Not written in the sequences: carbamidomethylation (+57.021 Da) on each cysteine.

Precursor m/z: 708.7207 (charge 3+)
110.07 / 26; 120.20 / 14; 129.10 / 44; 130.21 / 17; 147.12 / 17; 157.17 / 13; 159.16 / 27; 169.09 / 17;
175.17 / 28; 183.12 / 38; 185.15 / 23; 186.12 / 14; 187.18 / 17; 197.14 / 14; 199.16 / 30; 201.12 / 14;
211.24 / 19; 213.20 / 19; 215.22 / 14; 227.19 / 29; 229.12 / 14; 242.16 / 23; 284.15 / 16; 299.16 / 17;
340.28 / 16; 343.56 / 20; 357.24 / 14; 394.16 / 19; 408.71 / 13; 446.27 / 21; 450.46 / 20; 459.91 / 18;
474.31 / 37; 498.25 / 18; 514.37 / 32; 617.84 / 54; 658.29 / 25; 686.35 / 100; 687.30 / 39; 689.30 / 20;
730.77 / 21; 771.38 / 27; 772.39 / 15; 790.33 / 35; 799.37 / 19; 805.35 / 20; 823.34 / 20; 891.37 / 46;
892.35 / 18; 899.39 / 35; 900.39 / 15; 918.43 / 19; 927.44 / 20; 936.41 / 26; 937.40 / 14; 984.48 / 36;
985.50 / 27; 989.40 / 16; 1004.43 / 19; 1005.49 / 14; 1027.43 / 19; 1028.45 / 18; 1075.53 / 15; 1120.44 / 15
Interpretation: RLVECLQQLGQIPDVSLR
How sure: 50%
Alternative assignments: RLVECLQQLGQIPDVS(+27.99)LK, probability 40%
Assignments (top candidate): 175.17: y1, 474.31: y4, 686.35: y6, 799.37: y7, 927.44: y8, 185.15: b3^2, 498.25: b4, 658.29: b5, 771.38: b6, 899.39: b7, 450.46: b7^2, 1027.43: b8, 514.37: b8^2, 357.24: y3-H2O, 129.10: a1, 242.16: a2, 984.48: y9 or y17^2, 687.30: y6 isotope, 772.39: b6 isotope, 900.39: b7 isotope

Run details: Proteolysis was carried out with trypsin. Spectrometer: Orbitrap Fusion Lumos. The fragment scans are low resolution (about ±0.5 m/z).